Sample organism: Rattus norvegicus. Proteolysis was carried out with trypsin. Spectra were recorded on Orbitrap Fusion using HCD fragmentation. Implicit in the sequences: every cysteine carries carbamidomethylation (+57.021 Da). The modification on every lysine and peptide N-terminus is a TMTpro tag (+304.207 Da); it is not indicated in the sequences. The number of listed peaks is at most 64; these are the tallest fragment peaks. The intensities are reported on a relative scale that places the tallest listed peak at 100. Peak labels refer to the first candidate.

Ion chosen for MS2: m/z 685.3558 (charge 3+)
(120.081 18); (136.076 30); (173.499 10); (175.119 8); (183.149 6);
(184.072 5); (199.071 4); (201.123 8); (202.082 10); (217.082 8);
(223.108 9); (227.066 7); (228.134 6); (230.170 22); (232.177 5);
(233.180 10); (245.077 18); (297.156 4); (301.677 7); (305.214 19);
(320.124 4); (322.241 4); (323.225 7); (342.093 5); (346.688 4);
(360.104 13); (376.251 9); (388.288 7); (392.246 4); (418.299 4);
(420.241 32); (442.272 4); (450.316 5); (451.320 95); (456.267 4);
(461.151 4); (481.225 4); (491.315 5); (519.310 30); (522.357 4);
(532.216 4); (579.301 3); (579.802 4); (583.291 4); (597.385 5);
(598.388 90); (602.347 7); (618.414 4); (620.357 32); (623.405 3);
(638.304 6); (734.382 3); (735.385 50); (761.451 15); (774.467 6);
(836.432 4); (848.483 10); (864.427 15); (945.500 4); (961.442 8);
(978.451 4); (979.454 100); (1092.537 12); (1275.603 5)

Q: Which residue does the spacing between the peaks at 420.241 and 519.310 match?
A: Subtraction gives 99.069, which matches the residue mass of valine (V) (99.068).

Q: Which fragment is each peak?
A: {"120.081": "immonium F", "136.076": "immonium Y", "184.072": "internal-NS-H2O", "199.071": "internal-TD-H2O", "201.123": "internal-VT", "202.082": "internal-NS", "217.082": "internal-TD", "227.066": "internal-DE-H2O", "228.134": "internal-LN", "245.077": "internal-DE", "305.214": "cleaved tag", "342.093": "internal-DED-H2O", "360.104": "internal-DED", "392.246": "a1", "420.241": "b1", "451.320": "y1", "461.151": "internal-TDED", "491.315": "a2", "519.310": "b2", "598.388": "y2", "602.347": "b3-H2O", "620.357": "b3", "735.385": "b4", "761.451": "y3", "836.432": "a5", "848.483": "y4", "864.427": "b5", "945.500": "y5-NH3", "961.442": "b6-H2O", "979.454": "b6", "1092.537": "b7", "1275.603": "b9-H2O"}

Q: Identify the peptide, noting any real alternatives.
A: DVTDEDLNSYFK
ID confidence: secure
Close rivals: none

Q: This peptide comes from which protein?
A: 3-hydroxyisobutyryl-CoA hydrolase, mitochondrial (Hibch, Q5XIE6), residues 365 to 376.